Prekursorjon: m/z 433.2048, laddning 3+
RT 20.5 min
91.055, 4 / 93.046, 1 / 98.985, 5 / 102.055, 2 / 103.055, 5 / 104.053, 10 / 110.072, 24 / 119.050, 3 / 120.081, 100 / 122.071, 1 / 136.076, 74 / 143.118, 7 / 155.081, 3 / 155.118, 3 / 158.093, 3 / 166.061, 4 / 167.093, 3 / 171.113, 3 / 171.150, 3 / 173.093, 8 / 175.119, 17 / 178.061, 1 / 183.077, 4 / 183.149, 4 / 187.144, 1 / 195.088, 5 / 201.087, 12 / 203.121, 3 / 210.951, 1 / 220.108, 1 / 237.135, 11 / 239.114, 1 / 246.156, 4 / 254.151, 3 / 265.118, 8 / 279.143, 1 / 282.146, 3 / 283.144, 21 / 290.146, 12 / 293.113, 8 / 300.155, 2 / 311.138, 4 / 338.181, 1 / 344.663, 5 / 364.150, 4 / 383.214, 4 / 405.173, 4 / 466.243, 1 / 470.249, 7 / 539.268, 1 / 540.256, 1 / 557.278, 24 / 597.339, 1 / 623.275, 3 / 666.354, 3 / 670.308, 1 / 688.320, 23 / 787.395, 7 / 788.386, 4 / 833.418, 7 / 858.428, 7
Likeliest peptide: FYEAVMSSHAR
Reliability: secure
Runners-up: nothing close
PTMs: none
Elemental formula: C57H84N16O17S
Calculated monoisotopic mass: 1296.5921 Da
Explained intensity: 79%
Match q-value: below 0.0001
Stretches of unproven order: F1-Y2
Matched peaks:
y1	175.119
y2	246.156
y3	383.214
y4	470.249
y5	557.278
y5^2+	279.143
y6	688.320
y6^2+	344.663
y7	787.395
y8	858.428
b2	311.138
y1-NH3	158.093
y5-H2O	539.268
y5-NH3	540.256
y6-H2O	670.308
a2	283.144
internal AV-CO	143.118
internal AV	171.113
internal EA-CO	173.093
internal EA-H2O	183.077
internal EA	201.087
internal YE-CO	265.118
internal EAV-H2O	282.146
internal YE	293.113
internal EAV	300.155
internal YEA	364.150
Imm-E	102.055
Imm-M	104.053
Imm-H	110.072
Imm-F	120.081
Imm-Y	136.076
Another precursor seems to contribute: VHTQYAGHPIAFDDR (4+), giving b2 237.135, y2 290.146, b3 338.181, y3 405.173, b4 466.243, y5 623.275, y7 833.418

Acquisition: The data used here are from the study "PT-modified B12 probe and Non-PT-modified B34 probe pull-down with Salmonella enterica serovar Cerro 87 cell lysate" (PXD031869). Origin (species): Salmonella enterica subsp. enterica serovar Cerro. The sample: strain: Cerro 87; material: cell lysate pull-down; medium: LB; treatment: PT-modified DNA probe B12 pull-down. Enzymatic digestion was performed using trypsin. Mass spectrometer used: Q Exactive.